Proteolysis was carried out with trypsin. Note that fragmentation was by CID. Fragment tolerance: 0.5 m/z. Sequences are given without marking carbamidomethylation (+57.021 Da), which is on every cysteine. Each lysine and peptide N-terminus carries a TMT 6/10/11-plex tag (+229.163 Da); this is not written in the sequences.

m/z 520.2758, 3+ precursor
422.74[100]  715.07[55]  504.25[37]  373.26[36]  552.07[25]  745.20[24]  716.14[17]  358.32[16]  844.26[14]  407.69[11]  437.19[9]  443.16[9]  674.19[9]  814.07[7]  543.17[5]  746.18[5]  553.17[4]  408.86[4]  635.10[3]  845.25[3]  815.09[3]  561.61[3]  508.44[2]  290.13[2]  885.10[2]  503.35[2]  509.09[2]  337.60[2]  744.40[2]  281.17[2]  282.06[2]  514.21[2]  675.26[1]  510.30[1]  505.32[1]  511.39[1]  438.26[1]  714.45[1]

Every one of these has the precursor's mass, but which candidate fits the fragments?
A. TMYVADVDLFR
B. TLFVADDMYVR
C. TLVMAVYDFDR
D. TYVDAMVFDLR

Chosen: C (TLVMAVYDFDR).

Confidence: almost certain
Ions assigned:
422.74: b6++
715.07: y5+
504.25: b7++
373.26: b5++
552.07: y4+
745.20: b5+
716.14: y5+ iso1
358.32: y5++
844.26: b6+
407.69: y6++
437.19: y3+
443.16: y7++
674.19: b4+
814.07: y6+
543.17: b3+
746.18: b5+ iso1
553.17: y4+ iso1
635.10: b9++
845.25: b6+ iso1
815.09: y6+ iso1
561.61: b8++
508.44: y8++
290.13: y2+
885.10: y7+
675.26: b4+ iso1
438.26: y3+ iso1